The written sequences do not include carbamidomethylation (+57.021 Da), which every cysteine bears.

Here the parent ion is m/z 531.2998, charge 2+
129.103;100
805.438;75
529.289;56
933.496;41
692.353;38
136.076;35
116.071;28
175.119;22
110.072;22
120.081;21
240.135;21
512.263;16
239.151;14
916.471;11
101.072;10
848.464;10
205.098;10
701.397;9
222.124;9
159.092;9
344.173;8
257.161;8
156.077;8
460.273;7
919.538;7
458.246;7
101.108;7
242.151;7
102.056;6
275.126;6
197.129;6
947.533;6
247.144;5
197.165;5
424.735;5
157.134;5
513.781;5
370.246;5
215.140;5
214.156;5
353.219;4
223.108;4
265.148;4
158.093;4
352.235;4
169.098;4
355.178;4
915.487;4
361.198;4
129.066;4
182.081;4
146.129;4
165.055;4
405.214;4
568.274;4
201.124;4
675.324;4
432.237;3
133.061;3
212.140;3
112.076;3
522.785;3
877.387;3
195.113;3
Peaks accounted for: y(1) 175.119, y(2) 361.198, y(3) 432.237, y(4) 529.289, y(4)++ 265.148, y(5) 692.353, y(6) 805.438, y(7) 933.496, b(2) 257.161, b(3) 370.246, b(6) 701.397, y(1)-NH3 158.093, y(2)-NH3 344.173, y(4)-NH3 512.263, y(5)-NH3 675.324, y(7)-NH3 916.471, b(2)-H2O 239.151, b(2)-NH3 240.135, b(3)-H2O 352.235, b(3)-NH3 353.219, a(1) 101.108, parent-NH3++ 522.785, internal-PA 169.098, internal-QL-CO 214.156, internal-QL 242.151, internal-PAW 355.178, internal-QLY 405.214, Imm-Q 101.072, Imm-Y 136.076, Imm-W 159.092
Hits:
- KQLYPAWR 99%
Formula: C51H76N14O11 | Theoretical neutral mass: 1060.5818 Da | Precursor error: +3.1 ppm | Matched intensity: 57% | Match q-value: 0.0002 | Precursor neutral mass: 1060.585 Da | Stretches of unproven order: none

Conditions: This one is from Macrostomum lignano. Conditions of this sample: strain: DV1; material: tail tissue; extract: deglycosylated. The digestion used Lys-N. Spectra from Q Exactive, fragmentation method HCD.